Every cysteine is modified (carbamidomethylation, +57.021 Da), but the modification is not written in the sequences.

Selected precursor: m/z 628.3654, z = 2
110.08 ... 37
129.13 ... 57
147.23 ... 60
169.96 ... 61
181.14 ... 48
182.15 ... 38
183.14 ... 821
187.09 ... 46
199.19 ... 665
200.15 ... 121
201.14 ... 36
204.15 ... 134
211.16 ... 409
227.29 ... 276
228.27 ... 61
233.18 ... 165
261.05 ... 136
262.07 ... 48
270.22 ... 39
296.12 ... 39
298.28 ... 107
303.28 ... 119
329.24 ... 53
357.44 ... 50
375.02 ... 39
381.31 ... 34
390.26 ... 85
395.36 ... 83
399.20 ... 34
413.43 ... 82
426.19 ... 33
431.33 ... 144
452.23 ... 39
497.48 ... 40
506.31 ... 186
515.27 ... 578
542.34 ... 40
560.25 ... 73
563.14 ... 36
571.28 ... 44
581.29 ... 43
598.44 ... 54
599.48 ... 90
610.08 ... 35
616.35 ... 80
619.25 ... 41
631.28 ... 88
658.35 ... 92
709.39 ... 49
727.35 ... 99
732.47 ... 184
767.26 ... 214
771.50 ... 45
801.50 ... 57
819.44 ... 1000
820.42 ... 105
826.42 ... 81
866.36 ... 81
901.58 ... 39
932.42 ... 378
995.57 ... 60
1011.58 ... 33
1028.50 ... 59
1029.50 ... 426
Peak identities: 819.44: y8; 199.19: a2; 515.27: y10^2; 1029.50: y10; 932.42: y9; 227.29: b2; 506.31: b5-H2O; 732.47: y7; 431.33: y4; 204.15: y2; 303.28: y3; 820.42: y8 isotope; 631.28: y6; 560.25: y5; 147.23: y1; 129.13: y1-H2O; 801.50: y8-H2O; 187.09: y2-NH3; 542.34: y5-H2O; 296.12: a3; 1011.58: y10-H2O
What it could be:
#1 LIPLSTAEQVGK, very strong
Modifications: none | Formula: C56H98N14O18 | Monoisotopic mass: 1254.7184 Da | Share of listed intensity explained: 54% | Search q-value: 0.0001 | Neutral mass: 1254.716 Da

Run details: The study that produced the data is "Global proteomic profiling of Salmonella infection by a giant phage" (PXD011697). The sample: organism: Salmonella enterica serovar Typhimurium; material: cells; medium: M9CA medium with glucose. The proteins were cleaved with trypsin. Data were collected on Orbitrap Fusion Lumos. Fragment m/z values are accurate only to about 0.5.